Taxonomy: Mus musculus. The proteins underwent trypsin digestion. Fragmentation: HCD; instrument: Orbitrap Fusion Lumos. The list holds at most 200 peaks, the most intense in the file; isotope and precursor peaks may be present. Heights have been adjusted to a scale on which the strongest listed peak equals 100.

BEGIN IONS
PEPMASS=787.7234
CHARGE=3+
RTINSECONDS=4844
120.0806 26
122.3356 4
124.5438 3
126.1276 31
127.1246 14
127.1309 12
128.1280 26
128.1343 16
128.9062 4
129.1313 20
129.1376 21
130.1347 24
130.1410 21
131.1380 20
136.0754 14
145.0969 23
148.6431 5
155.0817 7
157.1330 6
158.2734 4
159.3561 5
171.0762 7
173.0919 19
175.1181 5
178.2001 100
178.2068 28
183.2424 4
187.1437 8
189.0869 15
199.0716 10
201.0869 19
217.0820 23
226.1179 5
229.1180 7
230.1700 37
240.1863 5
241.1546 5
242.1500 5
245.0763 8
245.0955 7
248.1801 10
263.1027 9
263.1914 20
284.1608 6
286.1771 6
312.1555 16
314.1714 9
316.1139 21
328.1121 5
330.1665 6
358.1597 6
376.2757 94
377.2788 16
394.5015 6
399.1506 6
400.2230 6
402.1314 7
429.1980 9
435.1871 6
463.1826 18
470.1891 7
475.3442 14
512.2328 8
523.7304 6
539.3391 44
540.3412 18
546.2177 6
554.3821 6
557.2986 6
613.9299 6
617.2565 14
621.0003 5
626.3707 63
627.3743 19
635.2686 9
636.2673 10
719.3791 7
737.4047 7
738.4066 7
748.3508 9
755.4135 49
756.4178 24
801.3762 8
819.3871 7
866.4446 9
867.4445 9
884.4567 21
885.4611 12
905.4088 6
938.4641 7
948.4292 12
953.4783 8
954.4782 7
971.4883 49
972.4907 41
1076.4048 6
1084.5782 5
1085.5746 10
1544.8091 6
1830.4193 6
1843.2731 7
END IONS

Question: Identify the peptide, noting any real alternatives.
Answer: TAFDEAIAELDTLSEESYK(+229.16)
Confidence in the match: near certain, 99%

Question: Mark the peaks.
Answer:
* 376.2757 = y(1)
* 626.3707 = y(3)
* 755.4135 = y(4)
* 971.4883 = y(6)
* 539.3391 = y(2)
* 972.4907 = y(6) M+1
* 230.1700 = intact tag
* 126.1276 = reporter
* 120.0806 = F immonium
* 128.1280 = reporter
* 756.4178 = y(4) M+1
* 130.1347 = reporter
* 217.0820 = internal-DT
* 145.0969 = a(2)
* 316.1139 = internal-DEA
* 130.1410 = reporter
* 129.1376 = reporter
* 884.4567 = y(5)
* 131.1380 = reporter
* 129.1313 = reporter
* 627.3743 = y(3) M+1
* 173.0919 = b(2)
* 201.0869 = internal-EA
* 540.3412 = y(2) M+1
* 463.1826 = internal-AFDE
* 128.1343 = reporter
* 312.1555 = internal-LDT-H2O
* 377.2788 = y(1) M+1
* 189.0869 = internal-DT-CO
* 127.1246 = reporter
* 136.0754 = Y immonium
* 617.2565 = b(6)-H2O
* 885.4611 = y(5) M+1
* 948.4292 = b(9)
* 127.1309 = reporter
* 199.0716 = internal-DT-H2O
* 748.3508 = b(7)
* 866.4446 = y(5)-H2O
* 867.4445 = y(5)-H2O M+1
* 429.1980 = internal-DEAI
* 314.1714 = internal-EAI
* 263.1027 = internal-FD
* 635.2686 = b(6)
* 953.4783 = y(6)-H2O
* 245.0763 = internal-DE
* 801.3762 = b(8)-H2O
* 229.1180 = internal-LD
* 819.3871 = b(8)
* 155.0817 = b(2)-H2O
* 737.4047 = y(4)-H2O
* 954.4782 = y(6)-H2O M+1
* 738.4066 = y(4)-H2O M+1
* 435.1871 = b(4)
* 358.1597 = internal-ELD
* 330.1665 = internal-LDT
* 546.2177 = b(5)-H2O
* 1084.5782 = y(7)

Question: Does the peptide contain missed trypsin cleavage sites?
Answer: None were missed.

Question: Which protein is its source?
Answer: 14-3-3 protein zeta/delta (Ywhaz, P63101), residues 194 to 212.

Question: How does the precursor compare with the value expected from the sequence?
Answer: The error is +0.4 ppm relative to the theoretical m/z of 787.7231.

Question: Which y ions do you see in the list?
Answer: y1, y2, y3, y4, y5, y6 and y7.